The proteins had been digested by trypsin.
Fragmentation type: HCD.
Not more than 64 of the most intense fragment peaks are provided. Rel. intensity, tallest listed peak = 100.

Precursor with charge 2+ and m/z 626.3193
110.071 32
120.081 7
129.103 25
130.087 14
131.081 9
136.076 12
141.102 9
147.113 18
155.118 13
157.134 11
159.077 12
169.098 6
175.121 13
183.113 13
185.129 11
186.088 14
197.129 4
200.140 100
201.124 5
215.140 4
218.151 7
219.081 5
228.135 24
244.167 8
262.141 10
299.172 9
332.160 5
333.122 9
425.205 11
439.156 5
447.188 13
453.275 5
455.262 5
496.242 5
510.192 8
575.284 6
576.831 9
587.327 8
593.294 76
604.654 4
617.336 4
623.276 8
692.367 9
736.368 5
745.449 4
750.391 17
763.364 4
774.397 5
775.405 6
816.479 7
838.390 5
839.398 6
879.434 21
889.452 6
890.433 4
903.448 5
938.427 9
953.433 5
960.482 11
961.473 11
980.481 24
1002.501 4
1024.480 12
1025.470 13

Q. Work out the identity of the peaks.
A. y1 (175.12), y5 (587.33), y6 (750.39), y7 (879.43), y8 (980.48), b2 (159.08), a2 (131.08), a3 (244.17), immonium Y (136.08)

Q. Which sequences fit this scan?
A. SALTEYNQLGR
Match confidence: 99%
Alternatives: n/a
Probable second peptide in the scan: NIANM[Oxidation]VPAYDK, charge 2, m/z 626.30; its peaks: y1 (147.11), b2 (228.14), y2 (262.14), b3 (299.17), y3 (425.21), y4 (496.24), y5 (593.29), y6 (692.37), y7 (839.40), y9 (1024.48)